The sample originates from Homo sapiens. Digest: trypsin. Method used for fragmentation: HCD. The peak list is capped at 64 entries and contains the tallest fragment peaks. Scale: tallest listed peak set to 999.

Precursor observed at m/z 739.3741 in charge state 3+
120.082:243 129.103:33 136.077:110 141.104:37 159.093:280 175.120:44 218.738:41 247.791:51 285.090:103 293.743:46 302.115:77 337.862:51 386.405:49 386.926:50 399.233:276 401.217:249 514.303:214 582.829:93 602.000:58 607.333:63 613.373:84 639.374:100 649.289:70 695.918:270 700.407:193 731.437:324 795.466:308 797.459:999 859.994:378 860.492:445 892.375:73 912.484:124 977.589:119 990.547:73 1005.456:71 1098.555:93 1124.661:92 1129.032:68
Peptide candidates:
* IYENEDQLLWDPSVLPER, 0.99
Mods: none | Precursor mass error: +9.4 ppm | Bonds covered: 11 of 17 | Protein: Mesoderm induction early response protein 2 (MIER2, Q8N344) | Location: 219-236
Annotated peaks: 175.120 (y1+), 401.217 (y3+), 514.303 (y4+), 613.373 (y5+), 700.407 (y6+), 797.459 (y7+), 399.233 (y7++), 912.484 (y8+), 1098.555 (y9+), 649.289 (b5+), 892.375 (b7+), 1005.456 (b8+), 302.115 (int WD), 136.077 (Y immonium), 159.093 (W immonium)